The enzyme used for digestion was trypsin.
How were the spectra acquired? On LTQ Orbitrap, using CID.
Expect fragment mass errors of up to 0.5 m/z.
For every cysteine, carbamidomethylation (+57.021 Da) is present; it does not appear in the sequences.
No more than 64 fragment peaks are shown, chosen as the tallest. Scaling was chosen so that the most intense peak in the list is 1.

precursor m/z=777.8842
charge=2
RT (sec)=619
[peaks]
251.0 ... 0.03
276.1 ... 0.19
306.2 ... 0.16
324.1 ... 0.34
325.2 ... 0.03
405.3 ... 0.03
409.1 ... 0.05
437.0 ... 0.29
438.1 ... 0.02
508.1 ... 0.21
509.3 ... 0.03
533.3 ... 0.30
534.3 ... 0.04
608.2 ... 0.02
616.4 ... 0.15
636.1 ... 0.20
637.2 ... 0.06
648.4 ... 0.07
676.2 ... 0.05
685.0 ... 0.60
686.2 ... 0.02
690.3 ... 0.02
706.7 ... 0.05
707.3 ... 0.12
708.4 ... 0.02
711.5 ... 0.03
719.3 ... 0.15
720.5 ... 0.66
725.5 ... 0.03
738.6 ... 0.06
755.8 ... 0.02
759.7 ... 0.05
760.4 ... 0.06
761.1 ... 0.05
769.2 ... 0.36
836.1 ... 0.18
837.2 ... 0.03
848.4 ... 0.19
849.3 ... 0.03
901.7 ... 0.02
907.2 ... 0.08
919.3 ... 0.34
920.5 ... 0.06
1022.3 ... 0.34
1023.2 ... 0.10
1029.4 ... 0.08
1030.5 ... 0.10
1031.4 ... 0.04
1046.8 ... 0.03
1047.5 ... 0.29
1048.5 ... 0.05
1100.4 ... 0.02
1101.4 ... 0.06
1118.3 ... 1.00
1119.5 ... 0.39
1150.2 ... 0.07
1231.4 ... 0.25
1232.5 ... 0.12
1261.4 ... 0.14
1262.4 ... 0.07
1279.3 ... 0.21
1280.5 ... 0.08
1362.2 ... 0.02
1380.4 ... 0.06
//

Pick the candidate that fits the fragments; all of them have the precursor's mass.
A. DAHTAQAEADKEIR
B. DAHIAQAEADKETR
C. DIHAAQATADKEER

Option B. Matching b and y ions: 7 for A, 25 for B and 12 for C.

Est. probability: 0.99
Peak labels:
276.1: y2
306.2: b3-H2O
324.1: b3
405.3: y3
409.1: a4
437.0: b4
438.1: b4 isotope
508.1: b5
509.3: b5 isotope
533.3: y4
534.3: y4 isotope
608.2: a6
616.4: y11++
636.1: b6
637.2: b6 isotope
648.4: y5
685.0: y12++
690.3: b7-NH3
707.3: b7
708.4: b7 isotope
719.3: y6
720.5: y13++
769.2: precursor-H2O++
836.1: b8
837.2: b8 isotope
848.4: y7
849.3: y7 isotope
907.2: b9
919.3: y8
920.5: y8 isotope
1022.3: b10
1023.2: b10 isotope
1029.4: y9-H2O
1030.5: y9-NH3
1031.4: y9-NH3 isotope
1047.5: y9
1048.5: y9 isotope
1100.4: y10-H2O
1101.4: y10-NH3
1118.3: y10
1231.4: y11
1232.5: y11 isotope
1261.4: b12-H2O
1279.3: b12
1280.5: b12 isotope
1380.4: b13